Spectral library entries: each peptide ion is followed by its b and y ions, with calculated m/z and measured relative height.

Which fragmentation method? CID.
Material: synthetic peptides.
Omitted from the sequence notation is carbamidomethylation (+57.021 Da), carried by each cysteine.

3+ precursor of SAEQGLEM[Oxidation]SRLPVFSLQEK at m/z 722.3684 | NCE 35
288.119,"0.040" b3 / 404.214,"0.020" y3 / 416.178,"0.050" b4 / 473.199,"0.030" b5 /
474.263,"0.410" y8++ / 517.298,"0.030" y4 / 530.805,"0.100" y9++ / 553.251,"0.320" b10++ /
586.283,"0.060" b6 / 604.330,"0.070" y5 / 608.856,"0.080" y10++ / 609.793,"0.680" b11++ /
652.372,"0.180" y11++ / 658.319,"0.130" b12++ / 707.853,"0.130" b13++ / 715.326,"0.020" b7 /
725.890,"0.010" y12++ / 751.398,"0.210" y6 / 781.388,"0.090" b14++ / 790.411,"0.510" y13++ /
824.904,"0.020" b15++ / 846.953,"0.210" y14++ / 850.467,"0.050" y7 / 862.361,"0.040" b8 /
875.464,"1.000" y15++ / 881.446,"0.020" b16++ / 939.493,"0.500" y16++ / 945.475,"0.030" b17++ /
947.520,"0.840" y8 / 949.393,"0.090" b9 / 1004.014,"0.320" y17++ / 1009.996,"0.040" b18++ /
1060.604,"0.070" y9 / 1105.494,"0.040" b10 / 1218.578,"0.150" b11

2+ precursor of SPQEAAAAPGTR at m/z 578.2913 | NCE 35
185.092,"0.010" b2 / 313.151,"0.030" b3 / 333.188,"0.020" y3 / 430.241,"1.000" y4 /
442.193,"0.210" b4 / 486.249,"0.170" y10++ / 501.278,"0.680" y5 / 513.230,"0.330" b5 /
534.775,"0.130" y11++ / 572.315,"0.530" y6 / 584.267,"0.040" b6 / 643.352,"0.640" y7 /
655.305,"0.330" b7 / 714.389,"0.440" y8 / 726.342,"0.490" b8 / 823.394,"0.010" b9 /
843.432,"0.240" y9 / 971.490,"0.080" y10

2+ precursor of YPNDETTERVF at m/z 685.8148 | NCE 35
261.123,"0.050" b2 / 265.155,"0.020" y2 / 375.166,"0.030" b3 / 421.256,"0.120" y3 /
490.193,"0.150" b4 / 498.735,"0.010" y8++ / 550.298,"0.080" y4 / 553.741,"0.330" b9++ /
555.757,"0.030" y9++ / 603.275,"0.470" b10++ / 604.283,"1.000" y10++ / 619.236,"0.080" b5 /
651.346,"0.200" y5 / 720.284,"0.020" b6 / 752.394,"0.330" y6 / 881.436,"0.290" y7 /
950.374,"0.030" b8 / 996.463,"0.190" y8 / 1106.475,"0.050" b9 / 1110.506,"0.330" y9 /
1205.543,"0.010" b10 / 1207.559,"0.050" y10

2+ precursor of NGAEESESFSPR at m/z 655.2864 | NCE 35
243.109,"0.220" b3 / 272.172,"0.410" y2 / 359.204,"0.950" y3 / 372.151,"0.180" b4 /
501.194,"0.200" b5 / 506.272,"0.320" y4 / 534.236,"0.030" y9++ / 569.754,"0.040" y10++ /
588.226,"0.090" b6 / 593.304,"0.690" y5 / 598.265,"0.120" y11++ / 717.269,"0.190" b7 /
722.347,"0.410" y6 / 804.301,"0.120" b8 / 809.379,"1.000" y7 / 938.421,"0.880" y8 /
951.369,"0.300" b9 / 1038.401,"0.290" b10 / 1067.464,"0.890" y9 / 1138.501,"0.090" y10

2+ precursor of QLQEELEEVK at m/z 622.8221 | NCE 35
242.150,"0.111" b2 / 246.181,"0.222" y2 / 370.208,"0.111" b3 / 375.224,"0.333" y3 /
502.251,"0.333" y8++ / 504.266,"1.000" y4 / 617.350,"0.556" y5 / 746.393,"0.778" y6 /
875.436,"1.000" y7 / 999.463,"0.111" b8 / 1003.494,"0.556" y8 / 1098.531,"0.111" b9

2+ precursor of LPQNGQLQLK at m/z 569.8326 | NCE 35
211.144,"0.010" b2 / 260.197,"0.030" y2 / 388.255,"0.030" y3 / 453.246,"0.020" b4 /
464.764,"0.050" y8++ / 501.340,"0.040" y4 / 513.291,"1.000" y9++ / 629.398,"0.010" y5 /
638.326,"0.020" b6 / 686.420,"0.070" y6 / 751.410,"0.010" b7 / 800.462,"0.120" y7 /
879.468,"0.030" b8 / 928.521,"0.090" y8 / 992.552,"0.030" b9 / 1025.574,"0.010" y9

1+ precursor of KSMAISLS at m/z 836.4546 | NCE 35
347.175,"0.010" b3 / 418.212,"0.040" b4 / 490.287,"0.030" y5 / 531.296,"0.390" b5 /
618.328,"0.190" b6 / 621.328,"0.020" y6 / 708.360,"0.020" y7 / 731.412,"1.000" b7

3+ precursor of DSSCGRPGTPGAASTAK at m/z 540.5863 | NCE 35
203.066,"0.039" b2 / 290.098,"0.013" b3 / 332.129,"0.026" b6++ / 351.693,"0.592" y8++ /
380.656,"0.026" b7++ / 402.217,"0.026" y9++ / 430.727,"0.013" y10++ / 450.129,"0.171" b4 /
459.690,"0.290" b9++ / 477.267,"0.039" y5 / 479.254,"0.145" y11++ / 507.150,"0.092" b5 /
508.217,"0.066" b10++ / 548.304,"0.026" y6 / 557.304,"0.053" y12++ / 572.246,"0.039" b12++ /
585.815,"0.500" y13++ / 605.325,"0.079" y7 / 607.765,"0.013" b13++ / 651.281,"0.013" b14++ /
663.252,"0.053" b6 / 665.830,"0.579" y14++ / 701.804,"0.053" b15++ / 702.378,"0.237" y8 /
709.346,"1.000" y15++ / 737.323,"0.013" b16++ / 752.862,"0.026" y16++ / 760.304,"0.092" b7 /
918.373,"0.145" b9 / 957.500,"0.026" y11

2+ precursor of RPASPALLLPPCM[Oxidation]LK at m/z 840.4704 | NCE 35
567.263,"0.010" y4 / 580.320,"0.010" b6 / 664.316,"0.030" y5 / 678.375,"0.010" y12++ /
693.404,"0.030" b7 / 710.876,"0.050" b13++ / 761.368,"0.620" y6 / 762.420,"0.160" y14++ /
767.418,"0.060" b14++ / 806.488,"0.110" b8 / 874.453,"0.060" y7 / 919.572,"1.000" b9 /
987.537,"0.020" y8 / 1016.625,"0.040" b10 / 1268.711,"0.010" y11 / 1273.708,"0.020" b12 /
1420.744,"0.020" b13 / 1426.780,"0.010" y13 / 1523.832,"0.010" y14 / 1533.828,"0.030" b14

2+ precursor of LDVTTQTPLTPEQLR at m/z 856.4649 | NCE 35
288.203,"0.010" y2 / 416.262,"0.020" y3 / 429.234,"0.020" b4 / 527.798,"0.010" y9++ /
530.282,"0.020" b5 / 545.304,"0.010" y4 / 642.357,"0.810" y5 / 658.341,"0.100" b6 /
692.875,"0.050" y12++ / 742.409,"0.130" y13++ / 743.405,"0.270" y6 / 759.388,"0.260" b7 /
953.541,"1.000" y8 / 969.525,"0.100" b9 / 1054.589,"0.400" y9 / 1070.573,"0.300" b10 /
1182.648,"0.100" y10 / 1283.695,"0.080" y11 / 1424.727,"0.020" b13 / 1537.811,"0.030" b14

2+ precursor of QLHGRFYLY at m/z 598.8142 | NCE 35
182.081,"0.049" y1 / 242.150,"0.037" b2 / 295.165,"0.161" y2 / 296.669,"0.012" b5++ /
379.209,"0.074" b3 / 436.230,"0.012" b4 / 451.735,"0.148" b7++ / 458.229,"0.025" y3 /
478.243,"1.000" y7++ / 508.277,"0.815" b8++ / 534.785,"0.222" y8++ / 739.400,"0.025" b6 /
761.398,"0.025" y5 / 818.420,"0.271" y6 / 902.463,"0.123" b7 / 955.478,"0.333" y7 /
1015.547,"0.062" b8